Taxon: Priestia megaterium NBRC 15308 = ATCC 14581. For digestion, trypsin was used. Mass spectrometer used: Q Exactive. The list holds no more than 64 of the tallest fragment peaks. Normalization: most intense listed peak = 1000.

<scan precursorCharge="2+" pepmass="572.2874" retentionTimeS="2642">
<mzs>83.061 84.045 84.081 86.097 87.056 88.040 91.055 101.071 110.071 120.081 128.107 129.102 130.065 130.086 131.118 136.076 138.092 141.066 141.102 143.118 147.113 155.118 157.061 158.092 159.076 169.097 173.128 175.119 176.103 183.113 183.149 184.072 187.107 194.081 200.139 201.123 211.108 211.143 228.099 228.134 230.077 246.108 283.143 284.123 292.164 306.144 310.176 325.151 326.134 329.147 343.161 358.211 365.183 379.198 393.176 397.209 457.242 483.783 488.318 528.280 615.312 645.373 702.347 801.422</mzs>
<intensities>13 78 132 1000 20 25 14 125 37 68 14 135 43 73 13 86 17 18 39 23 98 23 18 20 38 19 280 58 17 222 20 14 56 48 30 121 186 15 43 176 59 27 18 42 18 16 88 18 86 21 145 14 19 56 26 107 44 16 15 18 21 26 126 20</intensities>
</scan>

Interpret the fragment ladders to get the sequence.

From precursor m/z 572.2874 and charge 2+, the neutral mass comes to 1142.560 Da.

y series, C-terminal end first, starting from the mass of water plus a proton (19.018):
y1 147.113: +128.095 = K
y2 310.176: +163.063 = Y
y3 457.242: +147.066 = F
y4 528.280: +71.038 = A
y5 615.312: +87.032 = S
y6 702.347: +87.035 = S
Delta (MH+ - last y): 441.22 = a gap (residues unknown)

b ladder from the N-terminus, baseline proton = 1.007:
b2 228.134: +227.127 = a mass that would fit A + R, or L/I + N, or Q + V
b3 343.161: +115.027 = D

Joining the ladders at b 343.161 and y 702.347: 99.07 = V

Putting the steps together: (227.127 Da)DVSSAFYK. This is not a full sequence.

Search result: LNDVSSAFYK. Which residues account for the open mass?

LN weighs 227.127, for the gap of 227.127.
The peptide's calculated mass is 1142.561 Da.

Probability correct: 99%
Explained peaks: 84.081 imm K-NH3; 86.097 imm L/I; 87.056 imm N; 88.040 imm D; 120.081 imm F; 129.102 y1-H2O; 130.086 y1-NH3; 136.076 imm Y; 141.066 internal-SA-H2O; 147.113 y1; 159.076 internal-SA; 169.097 internal-VS-H2O; 187.107 internal-VS; 200.139 a2; 211.108 b2-NH3; 228.099 internal-SSA-H2O; 228.134 b2; 230.077 internal-ND; 246.108 internal-SSA; 292.164 y2-H2O; 306.144 internal-SAF; 310.176 y2; 325.151 b3-H2O; 326.134 b3-NH3; 329.147 internal-NDV; 343.161 b3; 393.176 internal-SSAF; 457.242 y3; 528.280 y4; 615.312 y5; 702.347 y6